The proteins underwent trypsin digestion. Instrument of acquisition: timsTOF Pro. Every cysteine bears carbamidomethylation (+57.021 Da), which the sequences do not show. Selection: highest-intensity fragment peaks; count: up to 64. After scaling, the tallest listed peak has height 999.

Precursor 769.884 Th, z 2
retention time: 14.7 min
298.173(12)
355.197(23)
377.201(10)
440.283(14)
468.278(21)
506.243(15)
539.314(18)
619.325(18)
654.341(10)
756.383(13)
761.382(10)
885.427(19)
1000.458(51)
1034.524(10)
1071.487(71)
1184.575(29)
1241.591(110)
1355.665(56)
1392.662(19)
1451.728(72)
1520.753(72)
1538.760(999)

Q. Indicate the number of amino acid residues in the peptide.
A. It has 14 residues.

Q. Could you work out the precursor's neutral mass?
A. 1537.753 Da; that is (m/z − 1.00728) times 2.

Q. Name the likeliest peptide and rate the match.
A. SPLGLADEHIETEK
Confidence: 99%

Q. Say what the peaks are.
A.
377.201	y3
506.243	y4
619.325	y5
756.383	y6
885.427	y7
1000.458	y8
1071.487	y9
1184.575	y10
1241.591	y11
1451.728	y13
298.173	b3
355.197	b4
468.278	b5
539.314	b6
654.341	b7
1392.662	b13
440.283	a5
1538.760	precursor